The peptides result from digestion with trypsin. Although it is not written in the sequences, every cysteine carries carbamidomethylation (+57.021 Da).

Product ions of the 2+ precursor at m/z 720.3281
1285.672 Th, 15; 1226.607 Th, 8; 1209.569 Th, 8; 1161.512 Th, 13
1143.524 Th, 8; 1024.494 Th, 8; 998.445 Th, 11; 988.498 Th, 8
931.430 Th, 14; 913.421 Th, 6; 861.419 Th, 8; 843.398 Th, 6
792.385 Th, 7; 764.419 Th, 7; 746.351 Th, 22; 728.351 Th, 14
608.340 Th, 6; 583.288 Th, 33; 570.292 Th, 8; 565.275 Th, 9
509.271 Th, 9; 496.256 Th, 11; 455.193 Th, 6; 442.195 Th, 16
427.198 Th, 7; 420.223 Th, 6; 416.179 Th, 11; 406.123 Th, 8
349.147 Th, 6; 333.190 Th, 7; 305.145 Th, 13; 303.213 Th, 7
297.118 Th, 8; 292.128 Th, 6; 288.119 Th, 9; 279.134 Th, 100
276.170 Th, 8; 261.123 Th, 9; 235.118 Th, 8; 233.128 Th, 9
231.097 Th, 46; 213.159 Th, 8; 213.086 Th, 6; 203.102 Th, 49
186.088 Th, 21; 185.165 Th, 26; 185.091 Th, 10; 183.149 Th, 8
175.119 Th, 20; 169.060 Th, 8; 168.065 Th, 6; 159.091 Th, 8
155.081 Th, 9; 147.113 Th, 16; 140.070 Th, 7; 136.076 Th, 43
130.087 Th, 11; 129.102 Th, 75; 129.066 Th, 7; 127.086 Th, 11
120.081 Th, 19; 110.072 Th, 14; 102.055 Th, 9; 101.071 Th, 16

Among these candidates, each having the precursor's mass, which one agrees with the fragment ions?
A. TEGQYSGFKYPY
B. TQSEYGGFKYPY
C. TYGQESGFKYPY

Option A. Series b and y, matched ions: 11 for A, 5 for B and 6 for C.

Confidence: 99%
Assignments:
101.071	imm. Q
102.055	imm. E
120.081	imm. F
136.076	imm. Y
203.102	a2
213.086	b2-18
231.097	b2
261.123	y2-18
279.134	y2
288.119	b3
292.128	internal-SGF
333.190	internal-GFK
416.179	b4
420.223	internal-SGFK
442.195	y3
455.193	internal-YSGF
496.256	internal-GFKY
570.292	y4
843.398	y7-18
861.419	y7
998.445	b9
1024.494	y8
1143.524	b10-18
1161.512	b10
1209.569	y10